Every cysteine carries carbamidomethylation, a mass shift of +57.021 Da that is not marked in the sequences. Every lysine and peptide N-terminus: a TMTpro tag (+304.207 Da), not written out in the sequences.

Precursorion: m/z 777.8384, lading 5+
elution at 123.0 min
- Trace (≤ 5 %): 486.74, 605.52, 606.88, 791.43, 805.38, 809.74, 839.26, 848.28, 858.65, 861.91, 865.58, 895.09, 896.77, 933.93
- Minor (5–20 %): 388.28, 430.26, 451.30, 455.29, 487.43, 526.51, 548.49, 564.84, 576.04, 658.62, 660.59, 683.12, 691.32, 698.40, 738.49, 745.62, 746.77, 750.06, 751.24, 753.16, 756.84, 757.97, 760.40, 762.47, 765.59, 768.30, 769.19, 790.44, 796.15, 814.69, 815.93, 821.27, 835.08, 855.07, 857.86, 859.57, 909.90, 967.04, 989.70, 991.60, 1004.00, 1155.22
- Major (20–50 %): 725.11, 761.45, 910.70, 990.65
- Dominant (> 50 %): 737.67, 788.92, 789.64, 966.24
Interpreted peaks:
451.30,y1 +K
548.49,y2 +P
605.52,y3 +G
576.04,y5++ +IK
788.92,y9++
814.69,y14+++
966.24,y18+++
691.32,b4
990.65,b7 +VSL
658.62,b10++ +PEV
1155.22,b16++
859.57,b6-H2O
991.60,b7 iso1
Peptide call: GDVDVSLPEVEGEM[Oxidation]KVPDVDIKGPK, firm
Elemental formula: C147[13C]28H290N32[15N]8O54S
Calculated monoisotopic mass: 3884.1599 Da
Precursor error: -1.1 ppm
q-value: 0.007
Organism: Homo sapiens
Observed mass: 3884.156 Da
Order not shown by the fragments: G1-D4, V5-L7, P8-V10, G12-V16, P17-D20, I21-K22

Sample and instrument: The sample derives from Homo sapiens. Proteins were digested with trypsin. The fragmentation method was CID, and the measurements were made on Orbitrap Fusion. The fragment scans are low resolution (about ±0.5 m/z).